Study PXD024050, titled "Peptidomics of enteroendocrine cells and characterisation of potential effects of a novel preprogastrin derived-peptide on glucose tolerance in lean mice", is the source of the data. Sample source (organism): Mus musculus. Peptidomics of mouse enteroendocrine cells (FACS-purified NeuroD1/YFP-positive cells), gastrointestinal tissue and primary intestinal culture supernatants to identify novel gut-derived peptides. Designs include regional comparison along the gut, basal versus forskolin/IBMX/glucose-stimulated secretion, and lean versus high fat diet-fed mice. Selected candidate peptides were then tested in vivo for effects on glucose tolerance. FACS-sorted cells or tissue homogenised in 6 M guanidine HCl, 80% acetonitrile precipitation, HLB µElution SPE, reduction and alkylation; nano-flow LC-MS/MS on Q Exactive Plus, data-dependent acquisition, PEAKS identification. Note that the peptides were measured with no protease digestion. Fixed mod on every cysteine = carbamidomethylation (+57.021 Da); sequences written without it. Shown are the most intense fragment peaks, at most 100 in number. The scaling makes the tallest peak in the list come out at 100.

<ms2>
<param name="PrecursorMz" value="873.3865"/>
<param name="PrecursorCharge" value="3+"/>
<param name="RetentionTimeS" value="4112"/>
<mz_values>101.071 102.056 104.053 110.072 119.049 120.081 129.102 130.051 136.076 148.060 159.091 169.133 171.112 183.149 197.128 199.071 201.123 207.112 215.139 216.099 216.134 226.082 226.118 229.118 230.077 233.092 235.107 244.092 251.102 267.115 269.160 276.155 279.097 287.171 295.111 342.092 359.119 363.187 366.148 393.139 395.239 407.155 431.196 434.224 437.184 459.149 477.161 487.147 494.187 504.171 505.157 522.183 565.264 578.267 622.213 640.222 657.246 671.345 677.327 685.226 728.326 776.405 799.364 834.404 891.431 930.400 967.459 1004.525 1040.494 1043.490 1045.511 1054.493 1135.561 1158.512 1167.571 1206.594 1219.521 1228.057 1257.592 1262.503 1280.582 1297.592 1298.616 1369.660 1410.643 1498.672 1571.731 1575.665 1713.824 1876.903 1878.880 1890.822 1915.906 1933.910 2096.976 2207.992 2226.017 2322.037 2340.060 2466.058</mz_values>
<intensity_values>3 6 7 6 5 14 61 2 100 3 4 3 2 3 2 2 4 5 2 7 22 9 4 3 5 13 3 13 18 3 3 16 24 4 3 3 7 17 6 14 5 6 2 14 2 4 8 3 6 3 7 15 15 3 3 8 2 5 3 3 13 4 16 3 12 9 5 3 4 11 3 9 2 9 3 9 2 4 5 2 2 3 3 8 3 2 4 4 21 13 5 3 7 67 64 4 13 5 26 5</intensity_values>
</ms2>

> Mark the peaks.
148.06 [y1]; 276.16 [y2]; 363.19 [y3]; 434.22 [y4]; 565.26 [y5]; 728.33 [y6]; 799.36 [y7]; 930.40 [y8]; 1043.49 [y9]; 1158.51 [y10]; 1257.59 [y11]; 1713.82 [y15]; 1876.90 [y16]; 1933.91 [y17]; 967.46 [y17++]; 2096.98 [y18]; 2226.02 [y19]; 2340.06 [y20]; 1228.06 [y21++]; 279.10 [b2]; 393.14 [b3]; 522.18 [b4]; 1262.50 [b10]; 1575.67 [b13]; 1890.82 [b16]; 130.05 [y1-H2O]; 1915.91 [y17-H2O]; 2207.99 [y19-H2O]; 2322.04 [y20-H2O]; 504.17 [b4-H2O]; 505.16 [b4-NH3]; 251.10 [a2]; 494.19 [a4]; 201.12 [internal DL-CO]; 207.11 [internal AY-CO]; 216.10 [internal NE-CO]; 216.13 [internal SK]; 226.08 [internal NE-H2O]; 229.12 [internal DL]; 230.08 [internal DN]; 235.11 [internal AY]; 244.09 [internal NE]; 267.12 [internal YM-CO]; 269.16 [internal ASK-H2O]; 287.17 [internal ASK]; 295.11 [internal YM]; 359.12 [internal DNE]; 366.15 [internal MAY]; 407.16 [internal NEY]; 431.20 [internal DLMA]; 437.18 [internal AYMA]; 102.06 [E immonium]; 104.05 [M immonium]; 136.08 [Y immonium]

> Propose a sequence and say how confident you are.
{"YDNEYGYSNRVVDLMAYMASKE": "99%"}

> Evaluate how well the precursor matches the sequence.
Compared with the calculated m/z (873.3894), the error amounts to -3.4 ppm.

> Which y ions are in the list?
y1, y2, y3, y4, y5, y6, y7, y8, y9, y10, y11, y15, y16, y17, y18, y19, y20 and y21.